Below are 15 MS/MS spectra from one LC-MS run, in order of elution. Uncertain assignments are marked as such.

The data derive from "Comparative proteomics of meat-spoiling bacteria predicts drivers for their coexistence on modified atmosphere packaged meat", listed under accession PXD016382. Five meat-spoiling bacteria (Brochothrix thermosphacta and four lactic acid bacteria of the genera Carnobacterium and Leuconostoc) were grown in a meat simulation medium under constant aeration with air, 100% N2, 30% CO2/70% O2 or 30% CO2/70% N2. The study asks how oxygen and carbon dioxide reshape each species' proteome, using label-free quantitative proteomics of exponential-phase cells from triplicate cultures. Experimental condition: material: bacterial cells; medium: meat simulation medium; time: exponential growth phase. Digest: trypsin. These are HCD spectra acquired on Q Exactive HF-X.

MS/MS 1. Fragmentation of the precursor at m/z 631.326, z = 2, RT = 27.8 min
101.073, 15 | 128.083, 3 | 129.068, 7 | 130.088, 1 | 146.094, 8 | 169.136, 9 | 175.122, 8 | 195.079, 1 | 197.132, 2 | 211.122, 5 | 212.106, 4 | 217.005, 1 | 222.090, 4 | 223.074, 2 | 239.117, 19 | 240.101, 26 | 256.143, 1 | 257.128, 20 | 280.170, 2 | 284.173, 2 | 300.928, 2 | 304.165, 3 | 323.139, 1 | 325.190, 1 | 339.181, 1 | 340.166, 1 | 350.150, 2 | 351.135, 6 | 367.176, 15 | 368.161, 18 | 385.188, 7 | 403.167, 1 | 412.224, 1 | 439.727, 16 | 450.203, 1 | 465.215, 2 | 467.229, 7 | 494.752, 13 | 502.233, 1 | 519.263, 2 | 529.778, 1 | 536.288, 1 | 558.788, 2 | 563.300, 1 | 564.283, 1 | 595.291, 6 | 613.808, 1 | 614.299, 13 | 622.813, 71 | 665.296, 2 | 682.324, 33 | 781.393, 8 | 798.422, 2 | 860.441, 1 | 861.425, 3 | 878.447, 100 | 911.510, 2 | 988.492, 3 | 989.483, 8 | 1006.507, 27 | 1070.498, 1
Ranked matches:
1. TTM(ox)LTNEGIHK selected as M+1 0.50
Interpreted peaks:
m/z 130.088: y1-NH3
m/z 284.173: y2
m/z 529.778: y9^2
m/z 781.393: y7-NH3
m/z 798.422: y7
m/z 911.510: y8

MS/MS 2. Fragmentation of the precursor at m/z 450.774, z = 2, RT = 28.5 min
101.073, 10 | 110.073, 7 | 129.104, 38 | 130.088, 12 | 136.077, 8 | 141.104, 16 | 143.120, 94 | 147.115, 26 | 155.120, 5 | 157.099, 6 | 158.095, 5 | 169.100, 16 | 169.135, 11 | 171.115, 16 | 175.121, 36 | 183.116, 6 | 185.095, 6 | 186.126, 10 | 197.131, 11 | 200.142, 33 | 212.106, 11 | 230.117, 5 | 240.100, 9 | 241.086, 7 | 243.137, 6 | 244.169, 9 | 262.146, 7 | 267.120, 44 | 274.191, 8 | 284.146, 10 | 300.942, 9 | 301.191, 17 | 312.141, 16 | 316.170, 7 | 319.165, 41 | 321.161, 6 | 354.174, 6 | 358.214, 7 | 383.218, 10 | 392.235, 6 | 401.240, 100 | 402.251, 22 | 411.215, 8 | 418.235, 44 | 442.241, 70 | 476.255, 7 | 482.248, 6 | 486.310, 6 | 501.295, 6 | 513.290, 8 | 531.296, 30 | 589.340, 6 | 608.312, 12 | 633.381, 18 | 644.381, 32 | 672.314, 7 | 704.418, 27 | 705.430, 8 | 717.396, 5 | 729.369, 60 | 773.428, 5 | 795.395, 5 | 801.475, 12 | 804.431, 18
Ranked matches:
1. VPAFK(cam)PGK 0.75
Interpreted peaks:
m/z 129.104: y1-H2O
m/z 130.088: y1-NH3
m/z 147.115: y1
m/z 169.135: a2
m/z 186.126: y2-H2O
m/z 197.131: b2
m/z 301.191: y3
m/z 316.170: internal PAF
m/z 401.240: y7^2
m/z 486.310: y4
m/z 633.381: y5
m/z 704.418: y6
m/z 801.475: y7

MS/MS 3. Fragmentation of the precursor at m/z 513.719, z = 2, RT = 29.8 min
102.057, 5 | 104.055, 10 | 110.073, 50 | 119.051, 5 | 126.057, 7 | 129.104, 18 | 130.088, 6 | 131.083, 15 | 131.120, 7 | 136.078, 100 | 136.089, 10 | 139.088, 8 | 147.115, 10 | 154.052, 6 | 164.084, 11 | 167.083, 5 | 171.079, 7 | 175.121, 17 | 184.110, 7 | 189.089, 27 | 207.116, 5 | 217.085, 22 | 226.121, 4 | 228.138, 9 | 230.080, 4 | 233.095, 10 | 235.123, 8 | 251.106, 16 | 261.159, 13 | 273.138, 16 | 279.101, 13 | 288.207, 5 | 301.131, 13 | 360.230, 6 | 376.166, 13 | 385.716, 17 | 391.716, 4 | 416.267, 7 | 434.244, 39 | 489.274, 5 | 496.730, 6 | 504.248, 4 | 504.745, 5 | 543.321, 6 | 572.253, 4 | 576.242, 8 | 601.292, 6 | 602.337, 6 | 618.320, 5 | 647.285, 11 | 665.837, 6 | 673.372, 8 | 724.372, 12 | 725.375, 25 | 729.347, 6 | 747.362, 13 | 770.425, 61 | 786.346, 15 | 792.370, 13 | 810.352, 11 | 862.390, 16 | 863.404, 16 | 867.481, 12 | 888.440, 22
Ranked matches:
1. SEYAAEHGY 0.65
Interpreted peaks:
m/z 102.057: imm. E
m/z 110.073: imm. H
m/z 136.078: imm. Y
m/z 189.089: a2
m/z 217.085: b2
m/z 376.166: y3
m/z 576.242: y5
m/z 647.285: y6
m/z 810.352: y7

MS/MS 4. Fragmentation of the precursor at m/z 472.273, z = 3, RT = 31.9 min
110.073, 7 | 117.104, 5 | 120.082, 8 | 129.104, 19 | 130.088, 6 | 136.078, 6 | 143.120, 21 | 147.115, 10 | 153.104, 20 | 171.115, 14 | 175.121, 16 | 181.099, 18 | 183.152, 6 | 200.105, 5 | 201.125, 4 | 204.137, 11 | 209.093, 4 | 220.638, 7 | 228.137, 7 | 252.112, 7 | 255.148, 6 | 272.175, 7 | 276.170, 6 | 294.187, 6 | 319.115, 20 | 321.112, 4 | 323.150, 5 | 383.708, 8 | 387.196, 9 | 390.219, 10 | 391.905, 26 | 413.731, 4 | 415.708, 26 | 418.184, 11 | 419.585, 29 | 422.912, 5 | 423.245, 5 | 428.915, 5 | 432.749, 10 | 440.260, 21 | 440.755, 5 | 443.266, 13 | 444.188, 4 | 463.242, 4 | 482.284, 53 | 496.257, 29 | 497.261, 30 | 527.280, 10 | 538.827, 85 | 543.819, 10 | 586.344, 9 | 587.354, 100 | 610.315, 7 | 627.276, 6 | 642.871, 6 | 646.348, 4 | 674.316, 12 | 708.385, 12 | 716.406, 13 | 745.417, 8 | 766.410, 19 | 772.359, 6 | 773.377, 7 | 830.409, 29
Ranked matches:
1. SAT(-h2o)PLVRPGNPAPR 0.55
2. S(-h2o)ATPLVRPGNPAPR 0.35
These differ only in where the modification sits.
Interpreted peaks for the leading candidate:
m/z 175.121: y1
m/z 220.638: y4^2
m/z 255.148: y2-NH3
m/z 272.175: y2
m/z 294.187: internal T(-h2o)PL
m/z 391.905: y11^3
m/z 419.585: y12^3
m/z 423.245: y4-NH3
m/z 432.749: y8^2
m/z 443.266: y13^3
m/z 482.284: y9^2
m/z 538.827: y10^2
m/z 587.354: y11^2
m/z 708.385: y7

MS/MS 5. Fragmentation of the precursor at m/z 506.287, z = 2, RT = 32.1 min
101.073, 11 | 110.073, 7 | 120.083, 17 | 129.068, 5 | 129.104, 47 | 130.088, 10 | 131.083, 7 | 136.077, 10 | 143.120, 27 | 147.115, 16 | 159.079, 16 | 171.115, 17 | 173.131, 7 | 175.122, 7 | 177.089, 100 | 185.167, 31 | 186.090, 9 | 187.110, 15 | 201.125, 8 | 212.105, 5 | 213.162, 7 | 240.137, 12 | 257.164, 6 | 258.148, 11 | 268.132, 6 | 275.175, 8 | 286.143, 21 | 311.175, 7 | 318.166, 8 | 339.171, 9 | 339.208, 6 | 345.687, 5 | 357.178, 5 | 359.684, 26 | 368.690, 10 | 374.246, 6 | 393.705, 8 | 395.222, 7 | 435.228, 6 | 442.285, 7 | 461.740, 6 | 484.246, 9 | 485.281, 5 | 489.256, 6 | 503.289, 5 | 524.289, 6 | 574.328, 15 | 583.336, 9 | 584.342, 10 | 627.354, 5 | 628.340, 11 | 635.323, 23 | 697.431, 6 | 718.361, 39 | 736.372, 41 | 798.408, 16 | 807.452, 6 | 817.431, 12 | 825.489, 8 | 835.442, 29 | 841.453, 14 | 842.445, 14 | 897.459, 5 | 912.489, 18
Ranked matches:
1. VAD(-h2o)VAAEVQK 0.55
Interpreted peaks:
m/z 101.073: imm. Q
m/z 129.104: y1-H2O
m/z 130.088: y1-NH3
m/z 143.120: a2
m/z 147.115: y1
m/z 171.115: b2
m/z 240.137: a3
m/z 257.164: y2-H2O
m/z 258.148: y2-NH3
m/z 268.132: b3
m/z 275.175: y2
m/z 339.171: internal AD(-h2o)VA
m/z 374.246: y3
m/z 485.281: y4-H2O
m/z 503.289: y4
m/z 574.328: y5
m/z 627.354: y6-H2O
m/z 628.340: y6-NH3
m/z 841.453: y8
m/z 912.489: y9

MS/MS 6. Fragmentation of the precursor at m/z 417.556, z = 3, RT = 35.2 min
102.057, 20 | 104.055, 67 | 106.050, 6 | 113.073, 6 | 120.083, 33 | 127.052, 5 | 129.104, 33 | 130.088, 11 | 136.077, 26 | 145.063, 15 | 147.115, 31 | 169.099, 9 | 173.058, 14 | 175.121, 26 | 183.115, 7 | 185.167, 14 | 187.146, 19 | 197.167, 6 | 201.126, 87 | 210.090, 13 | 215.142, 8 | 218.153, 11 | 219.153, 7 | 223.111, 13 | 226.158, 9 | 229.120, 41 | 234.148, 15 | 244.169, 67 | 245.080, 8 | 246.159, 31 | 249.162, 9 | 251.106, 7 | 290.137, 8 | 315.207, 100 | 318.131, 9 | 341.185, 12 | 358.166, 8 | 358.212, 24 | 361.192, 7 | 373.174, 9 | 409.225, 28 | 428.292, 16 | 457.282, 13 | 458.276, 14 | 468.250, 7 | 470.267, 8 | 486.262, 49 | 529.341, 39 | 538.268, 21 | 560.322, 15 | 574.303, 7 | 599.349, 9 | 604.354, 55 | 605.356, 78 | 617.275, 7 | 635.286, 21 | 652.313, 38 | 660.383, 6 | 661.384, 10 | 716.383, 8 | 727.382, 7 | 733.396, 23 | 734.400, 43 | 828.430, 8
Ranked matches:
1. KN(deam)EIINEYAR 0.98
Explained intensity: 21% | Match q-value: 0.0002
Interpreted peaks:
m/z 102.057: imm. E
m/z 136.077: imm. Y
m/z 175.121: y1
m/z 246.159: y2
m/z 373.174: b3
m/z 409.225: y3
m/z 468.250: b4-H2O
m/z 486.262: b4
m/z 538.268: y4
m/z 599.349: b5
m/z 635.286: y5-NH3
m/z 652.313: y5

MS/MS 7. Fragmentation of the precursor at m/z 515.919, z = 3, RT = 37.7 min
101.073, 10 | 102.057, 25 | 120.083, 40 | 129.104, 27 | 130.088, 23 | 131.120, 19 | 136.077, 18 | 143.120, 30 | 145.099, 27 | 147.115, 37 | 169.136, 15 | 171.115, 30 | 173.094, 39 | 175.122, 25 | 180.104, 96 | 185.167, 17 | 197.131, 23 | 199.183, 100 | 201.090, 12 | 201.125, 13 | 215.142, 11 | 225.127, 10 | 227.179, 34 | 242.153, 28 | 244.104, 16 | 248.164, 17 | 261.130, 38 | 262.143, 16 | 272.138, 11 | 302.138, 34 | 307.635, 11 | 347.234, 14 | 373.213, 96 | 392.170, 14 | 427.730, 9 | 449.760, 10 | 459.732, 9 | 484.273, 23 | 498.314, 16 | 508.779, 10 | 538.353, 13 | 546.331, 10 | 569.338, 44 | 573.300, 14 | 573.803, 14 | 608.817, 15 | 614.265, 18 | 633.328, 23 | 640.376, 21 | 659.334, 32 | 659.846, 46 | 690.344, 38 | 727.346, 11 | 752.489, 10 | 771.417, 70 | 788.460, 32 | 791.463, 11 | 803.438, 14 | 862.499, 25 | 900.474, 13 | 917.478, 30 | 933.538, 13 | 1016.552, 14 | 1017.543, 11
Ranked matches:
1. FN(deam)HVDLEGGDNVTK 0.85
Explained intensity: 18% | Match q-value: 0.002
Interpreted peaks:
m/z 102.057: imm. E
m/z 120.083: imm. F
m/z 129.104: y1-H2O
m/z 130.088: y1-NH3
m/z 147.115: y1
m/z 248.164: y2
m/z 307.635: b5^2
m/z 347.234: y3
m/z 614.265: b5
m/z 633.328: y6
m/z 690.344: y7
m/z 727.346: b6

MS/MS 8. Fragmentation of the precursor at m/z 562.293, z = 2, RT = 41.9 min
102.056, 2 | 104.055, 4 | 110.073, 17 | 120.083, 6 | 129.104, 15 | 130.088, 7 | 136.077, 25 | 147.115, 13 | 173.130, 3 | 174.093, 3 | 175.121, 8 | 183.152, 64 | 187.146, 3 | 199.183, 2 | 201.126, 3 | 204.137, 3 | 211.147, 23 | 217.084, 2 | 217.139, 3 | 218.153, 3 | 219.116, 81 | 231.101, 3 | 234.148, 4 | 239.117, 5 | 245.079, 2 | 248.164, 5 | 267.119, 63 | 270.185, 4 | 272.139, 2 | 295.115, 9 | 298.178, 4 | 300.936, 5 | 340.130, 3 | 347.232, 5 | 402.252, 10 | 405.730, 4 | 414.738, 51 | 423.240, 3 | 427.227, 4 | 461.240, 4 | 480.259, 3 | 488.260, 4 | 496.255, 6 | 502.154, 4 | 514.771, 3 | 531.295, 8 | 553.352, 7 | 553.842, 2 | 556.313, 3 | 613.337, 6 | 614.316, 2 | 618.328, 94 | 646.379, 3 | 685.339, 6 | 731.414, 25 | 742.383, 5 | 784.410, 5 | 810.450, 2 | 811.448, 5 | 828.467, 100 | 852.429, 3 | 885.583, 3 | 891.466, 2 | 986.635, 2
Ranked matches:
1. YMPISEINR selected as M+1 0.99
Explained intensity: 66% | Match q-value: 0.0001
Interpreted peaks:
m/z 102.056: imm. E
m/z 104.055: imm. M
m/z 136.077: imm. Y
m/z 173.130: internal IS-CO
m/z 175.121: y1
m/z 183.152: internal PI-CO
m/z 201.126: internal IS
m/z 211.147: internal PI
m/z 217.084: internal SE
m/z 267.119: a2
m/z 272.139: y2-NH3
m/z 295.115: b2
m/z 298.178: internal PIS
m/z 402.252: y3
m/z 405.730: y7-H2O^2
m/z 414.738: y7^2
m/z 427.227: internal PISE
m/z 480.259: y8^2
m/z 531.295: y4
m/z 618.328: y5
m/z 731.414: y6
m/z 810.450: y7-H2O
m/z 811.448: y7-NH3
m/z 828.467: y7

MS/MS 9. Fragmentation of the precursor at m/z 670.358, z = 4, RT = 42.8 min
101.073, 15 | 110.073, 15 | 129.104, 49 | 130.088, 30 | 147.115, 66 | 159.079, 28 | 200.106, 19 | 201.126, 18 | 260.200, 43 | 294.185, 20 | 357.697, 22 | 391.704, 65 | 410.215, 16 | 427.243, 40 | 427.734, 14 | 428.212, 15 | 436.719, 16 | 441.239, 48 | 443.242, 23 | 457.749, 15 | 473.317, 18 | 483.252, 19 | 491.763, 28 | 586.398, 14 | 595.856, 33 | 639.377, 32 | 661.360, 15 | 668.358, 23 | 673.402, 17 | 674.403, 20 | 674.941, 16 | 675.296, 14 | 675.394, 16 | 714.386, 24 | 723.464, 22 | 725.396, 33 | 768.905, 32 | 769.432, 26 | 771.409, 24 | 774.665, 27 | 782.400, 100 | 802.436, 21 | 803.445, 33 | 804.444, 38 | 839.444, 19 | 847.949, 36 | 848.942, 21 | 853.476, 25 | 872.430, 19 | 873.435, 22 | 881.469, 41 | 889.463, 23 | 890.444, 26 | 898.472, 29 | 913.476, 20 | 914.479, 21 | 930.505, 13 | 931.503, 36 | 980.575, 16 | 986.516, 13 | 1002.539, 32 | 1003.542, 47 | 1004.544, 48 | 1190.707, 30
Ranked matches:
1. TGQRPGANVTGTSGDSPLEQHLNVIK selected as M+2 0.99
Explained intensity: 53% | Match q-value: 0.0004
Interpreted peaks:
m/z 101.073: imm. Q
m/z 110.073: imm. H
m/z 129.104: y1-H2O
m/z 130.088: y1-NH3
m/z 147.115: y1
m/z 159.079: b2
m/z 201.126: internal VT
m/z 260.200: y2
m/z 391.704: b8^2
m/z 441.239: b9^2
m/z 443.242: b4
m/z 473.317: y4
m/z 483.252: b10-NH3^2
m/z 491.763: b10^2
m/z 586.398: y5
m/z 595.856: y10^2
m/z 639.377: y11^2
m/z 668.358: b7
m/z 723.464: y6
m/z 725.396: y13^2
m/z 782.400: b8
m/z 839.444: y16-NH3^2
m/z 847.949: y16^2
m/z 853.476: a9
m/z 881.469: b9
m/z 889.463: y17-H2O^2
m/z 898.472: y17^2
m/z 1190.707: y10

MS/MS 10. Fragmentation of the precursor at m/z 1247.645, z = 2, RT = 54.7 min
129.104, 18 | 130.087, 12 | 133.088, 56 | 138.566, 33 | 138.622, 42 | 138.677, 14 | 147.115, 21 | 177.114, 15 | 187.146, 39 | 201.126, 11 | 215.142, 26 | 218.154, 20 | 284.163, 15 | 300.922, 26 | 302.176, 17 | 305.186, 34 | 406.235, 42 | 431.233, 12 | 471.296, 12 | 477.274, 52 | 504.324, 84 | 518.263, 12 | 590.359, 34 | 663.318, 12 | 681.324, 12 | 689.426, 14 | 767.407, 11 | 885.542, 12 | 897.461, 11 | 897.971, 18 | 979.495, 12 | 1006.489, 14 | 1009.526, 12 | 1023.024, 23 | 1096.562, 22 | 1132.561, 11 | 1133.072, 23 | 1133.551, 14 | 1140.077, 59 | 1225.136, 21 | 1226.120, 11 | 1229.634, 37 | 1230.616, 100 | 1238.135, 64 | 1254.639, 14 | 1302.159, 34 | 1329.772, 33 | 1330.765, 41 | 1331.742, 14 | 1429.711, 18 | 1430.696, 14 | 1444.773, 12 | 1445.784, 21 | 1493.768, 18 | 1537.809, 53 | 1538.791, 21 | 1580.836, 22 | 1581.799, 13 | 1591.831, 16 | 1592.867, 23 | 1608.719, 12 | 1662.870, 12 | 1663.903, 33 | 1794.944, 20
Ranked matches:
1. TISFSYMAFDSSN(deam)RPVVIATSAK selected as M+1 0.90
Explained intensity: 47%
Interpreted peaks:
m/z 129.104: y1-H2O
m/z 130.087: y1-NH3
m/z 147.115: y1
m/z 187.146: a2
m/z 201.126: y2-NH3
m/z 215.142: b2
m/z 218.154: y2
m/z 284.163: b3-H2O
m/z 302.176: b3
m/z 305.186: y3
m/z 406.235: y4
m/z 431.233: b4-H2O
m/z 477.274: y5
m/z 518.263: b5-H2O
m/z 590.359: y6
m/z 681.324: b6-H2O
m/z 689.426: y7
m/z 885.542: y9
m/z 897.971: y17^2
m/z 979.495: y18^2
m/z 1023.024: y19^2
m/z 1096.562: y20^2
m/z 1140.077: y21^2
m/z 1238.135: parent-H2O^2
m/z 1330.765: y13
m/z 1445.784: y14
m/z 1592.867: y15
m/z 1608.719: b14
m/z 1663.903: y16
m/z 1794.944: y17

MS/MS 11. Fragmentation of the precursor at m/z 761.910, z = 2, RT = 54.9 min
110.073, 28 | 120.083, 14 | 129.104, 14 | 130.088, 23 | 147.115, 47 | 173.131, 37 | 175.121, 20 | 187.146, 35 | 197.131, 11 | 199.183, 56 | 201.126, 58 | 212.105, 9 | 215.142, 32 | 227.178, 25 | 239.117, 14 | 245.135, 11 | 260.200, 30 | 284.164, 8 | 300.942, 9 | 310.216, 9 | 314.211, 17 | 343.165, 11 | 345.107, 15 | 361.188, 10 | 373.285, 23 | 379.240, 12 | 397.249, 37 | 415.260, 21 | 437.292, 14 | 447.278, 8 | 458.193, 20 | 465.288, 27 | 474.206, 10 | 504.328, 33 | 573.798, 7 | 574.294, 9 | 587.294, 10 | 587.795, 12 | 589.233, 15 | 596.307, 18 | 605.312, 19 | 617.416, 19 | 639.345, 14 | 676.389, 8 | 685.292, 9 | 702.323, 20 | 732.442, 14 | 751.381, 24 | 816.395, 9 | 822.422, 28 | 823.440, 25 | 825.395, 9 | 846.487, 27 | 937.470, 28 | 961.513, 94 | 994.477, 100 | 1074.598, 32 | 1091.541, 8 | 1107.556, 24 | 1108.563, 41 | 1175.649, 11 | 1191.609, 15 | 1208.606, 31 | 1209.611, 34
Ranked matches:
1. SIITLGDAGSFVADR selected as M+1 0.99
Explained intensity: 34% | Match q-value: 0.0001
Interpreted peaks:
m/z 120.083: imm. F
m/z 173.131: a2
m/z 175.121: y1
m/z 201.126: b2
m/z 314.211: b3
m/z 361.188: y3
m/z 397.249: b4-H2O
m/z 415.260: b4
m/z 751.381: y7
m/z 822.422: y8
m/z 994.477: y10
m/z 1107.556: y11
m/z 1108.563: y11 M+1
m/z 1208.606: y12
m/z 1209.611: y12 M+1

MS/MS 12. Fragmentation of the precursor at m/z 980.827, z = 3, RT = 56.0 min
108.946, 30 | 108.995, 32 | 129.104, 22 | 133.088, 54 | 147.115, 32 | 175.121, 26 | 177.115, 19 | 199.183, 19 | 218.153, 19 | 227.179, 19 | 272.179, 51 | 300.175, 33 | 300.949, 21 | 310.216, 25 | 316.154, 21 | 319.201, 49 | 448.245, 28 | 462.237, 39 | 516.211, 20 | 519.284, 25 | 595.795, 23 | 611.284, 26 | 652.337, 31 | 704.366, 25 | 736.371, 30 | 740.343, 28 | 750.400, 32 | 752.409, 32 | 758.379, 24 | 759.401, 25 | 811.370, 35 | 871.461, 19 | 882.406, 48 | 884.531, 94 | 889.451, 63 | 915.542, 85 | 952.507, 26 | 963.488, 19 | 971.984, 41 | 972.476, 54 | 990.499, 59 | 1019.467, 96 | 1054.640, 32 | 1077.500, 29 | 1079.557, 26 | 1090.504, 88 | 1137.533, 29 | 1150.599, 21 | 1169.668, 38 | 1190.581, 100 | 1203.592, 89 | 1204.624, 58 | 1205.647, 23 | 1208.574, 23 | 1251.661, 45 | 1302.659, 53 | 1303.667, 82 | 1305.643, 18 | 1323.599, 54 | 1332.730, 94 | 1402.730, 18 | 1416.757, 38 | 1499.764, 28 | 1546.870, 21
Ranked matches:
1. DVAEIAHPDEILLTVDAM(ox)TGQNAAETAK selected as M+1 0.99
Explained intensity: 36% | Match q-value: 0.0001
Interpreted peaks:
m/z 129.104: y1-H2O
m/z 147.115: y1
m/z 218.153: y2
m/z 316.154: internal TVD
m/z 319.201: y3
m/z 448.245: y4
m/z 519.284: y5
m/z 595.795: b11^2
m/z 652.337: b12^2
m/z 704.366: y7
m/z 736.371: b7
m/z 750.400: b14-H2O^2
m/z 759.401: b14^2
m/z 889.451: y9
m/z 972.476: y10-H2O
m/z 990.499: y10
m/z 1077.500: b10
m/z 1137.533: y11
m/z 1190.581: b11
m/z 1208.574: y12
m/z 1303.667: b12
m/z 1323.599: y13
m/z 1416.757: b13

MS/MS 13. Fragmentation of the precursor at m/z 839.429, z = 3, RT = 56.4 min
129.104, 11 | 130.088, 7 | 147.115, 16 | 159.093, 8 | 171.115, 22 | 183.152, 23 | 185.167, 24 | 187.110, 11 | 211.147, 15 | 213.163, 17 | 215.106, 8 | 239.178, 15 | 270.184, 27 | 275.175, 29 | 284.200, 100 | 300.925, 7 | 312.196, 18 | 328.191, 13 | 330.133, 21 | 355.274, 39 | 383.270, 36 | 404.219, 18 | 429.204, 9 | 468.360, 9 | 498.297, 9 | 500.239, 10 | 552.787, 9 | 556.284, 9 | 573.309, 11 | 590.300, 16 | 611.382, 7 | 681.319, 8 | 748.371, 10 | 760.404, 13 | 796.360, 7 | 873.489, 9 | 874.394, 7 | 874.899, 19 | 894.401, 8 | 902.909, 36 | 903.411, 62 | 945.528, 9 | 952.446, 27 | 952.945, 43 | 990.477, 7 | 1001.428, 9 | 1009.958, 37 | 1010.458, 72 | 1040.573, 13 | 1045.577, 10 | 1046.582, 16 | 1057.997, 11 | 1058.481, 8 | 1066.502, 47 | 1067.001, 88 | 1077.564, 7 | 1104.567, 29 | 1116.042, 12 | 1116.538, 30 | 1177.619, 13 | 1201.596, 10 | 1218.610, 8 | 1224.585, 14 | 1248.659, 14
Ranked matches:
1. LGLVLDVGGVDDHSFNQSAWEGAK selected as M+2 0.99
Explained intensity: 71% | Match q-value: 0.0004
Interpreted peaks:
m/z 129.104: y1-H2O
m/z 130.088: y1-NH3
m/z 147.115: y1
m/z 159.093: imm. W
m/z 171.115: b2
m/z 270.184: internal GLV
m/z 275.175: y3
m/z 284.200: b3
m/z 328.191: internal VLD
m/z 330.133: internal VDD
m/z 355.274: a4
m/z 383.270: b4
m/z 404.219: y4
m/z 590.300: y5
m/z 611.382: b6
m/z 681.319: y12^2
m/z 748.371: y7
m/z 874.394: y16^2
m/z 874.899: y16^2 M+1
m/z 894.401: y17-NH3^2
m/z 902.909: y17^2
m/z 903.411: y17^2 M+1
m/z 952.446: y18^2
m/z 952.945: y18^2 M+1
m/z 990.477: y9
m/z 1009.958: y19^2
m/z 1010.458: y19^2 M+1
m/z 1057.997: y20-NH3^2
m/z 1066.502: y20^2
m/z 1067.001: y20^2 M+1
m/z 1116.042: y21^2
m/z 1116.538: y21^2 M+1
m/z 1224.585: y11

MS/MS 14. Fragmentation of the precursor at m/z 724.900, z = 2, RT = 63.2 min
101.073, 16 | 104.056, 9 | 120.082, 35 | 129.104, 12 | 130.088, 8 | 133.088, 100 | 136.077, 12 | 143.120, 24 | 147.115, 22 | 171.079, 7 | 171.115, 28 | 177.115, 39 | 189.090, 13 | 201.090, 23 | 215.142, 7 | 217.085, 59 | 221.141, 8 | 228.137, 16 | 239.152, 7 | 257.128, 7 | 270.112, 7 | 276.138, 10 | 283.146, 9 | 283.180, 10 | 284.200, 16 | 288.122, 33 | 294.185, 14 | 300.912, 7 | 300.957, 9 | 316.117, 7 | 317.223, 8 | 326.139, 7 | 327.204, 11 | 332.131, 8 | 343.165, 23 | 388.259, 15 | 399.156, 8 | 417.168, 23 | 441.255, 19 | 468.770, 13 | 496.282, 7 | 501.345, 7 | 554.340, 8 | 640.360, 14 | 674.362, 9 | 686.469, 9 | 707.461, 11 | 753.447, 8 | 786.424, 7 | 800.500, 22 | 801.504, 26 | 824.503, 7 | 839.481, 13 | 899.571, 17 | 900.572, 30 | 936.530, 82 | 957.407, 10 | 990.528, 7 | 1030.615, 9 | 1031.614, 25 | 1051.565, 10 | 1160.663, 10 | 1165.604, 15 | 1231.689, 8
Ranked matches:
1. GLLNDPN(deam)GLIFFK 0.95
Explained intensity: 33% | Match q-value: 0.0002
Interpreted peaks:
m/z 120.082: imm. F
m/z 129.104: y1-H2O
m/z 130.088: y1-NH3
m/z 143.120: a2
m/z 147.115: y1
m/z 171.115: b2
m/z 270.112: internal PN(deam)G
m/z 284.200: b3
m/z 294.185: y2
m/z 343.165: internal LND
m/z 441.255: y3
m/z 468.770: y8^2
m/z 496.282: internal PN(deam)GLI
m/z 554.340: y4
m/z 839.481: y7
m/z 936.530: y8
m/z 1051.565: y9
m/z 1165.604: y10

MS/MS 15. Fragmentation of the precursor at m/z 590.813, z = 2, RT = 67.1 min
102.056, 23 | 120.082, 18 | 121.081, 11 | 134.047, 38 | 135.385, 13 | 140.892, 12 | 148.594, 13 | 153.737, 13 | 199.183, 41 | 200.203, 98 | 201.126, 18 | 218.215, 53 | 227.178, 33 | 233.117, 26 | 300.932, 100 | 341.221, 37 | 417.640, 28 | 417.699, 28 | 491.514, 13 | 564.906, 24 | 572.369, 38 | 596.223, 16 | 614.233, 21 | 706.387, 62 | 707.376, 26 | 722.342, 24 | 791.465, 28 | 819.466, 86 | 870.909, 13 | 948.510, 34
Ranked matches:
1. ILNLLDIEVD + an aluminium ion in place of three protons (+23.958 Da) (site open) 0.90
Interpreted peaks:
m/z 102.056: imm. E
m/z 134.047: y1
m/z 199.183: a2
m/z 227.178: b2
m/z 233.117: y2
m/z 341.221: b3
m/z 596.223: y5-H2O
m/z 614.233: y5
m/z 706.387: b6
m/z 819.466: b7
m/z 948.510: b8